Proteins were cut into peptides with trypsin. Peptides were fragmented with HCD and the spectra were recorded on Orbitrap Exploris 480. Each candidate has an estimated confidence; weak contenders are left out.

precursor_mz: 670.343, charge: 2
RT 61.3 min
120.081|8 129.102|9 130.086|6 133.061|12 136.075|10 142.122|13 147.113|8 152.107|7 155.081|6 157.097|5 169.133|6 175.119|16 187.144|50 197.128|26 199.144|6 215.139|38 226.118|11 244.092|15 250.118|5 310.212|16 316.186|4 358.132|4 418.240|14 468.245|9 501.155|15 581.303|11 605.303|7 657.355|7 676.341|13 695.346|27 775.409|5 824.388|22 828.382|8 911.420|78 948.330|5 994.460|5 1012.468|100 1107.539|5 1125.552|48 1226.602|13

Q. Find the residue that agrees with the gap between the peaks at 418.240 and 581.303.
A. A gap of 163.063 fits tyrosine (Y), residue mass 163.063.

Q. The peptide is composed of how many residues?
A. A total of 12 residues.

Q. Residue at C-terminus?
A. R = arginine.

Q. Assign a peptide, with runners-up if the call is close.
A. LTLTSENYGSVR (almost certain, 99%)

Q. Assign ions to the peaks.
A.
m/z 136.075: imm. Y
m/z 175.119: y1
m/z 187.144: a2
m/z 197.128: b2-H2O
m/z 215.139: b2
m/z 244.092: internal-EN
m/z 310.212: b3-H2O
m/z 316.186: internal-TLT
m/z 418.240: y4
m/z 581.303: y5
m/z 695.346: y6
m/z 824.388: y7
m/z 911.420: y8
m/z 994.460: y9-H2O
m/z 1012.468: y9
m/z 1107.539: y10-H2O
m/z 1125.552: y10
m/z 1226.602: y11

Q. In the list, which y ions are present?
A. y1, y4, y5, y6, y7, y8, y9, y10 and y11.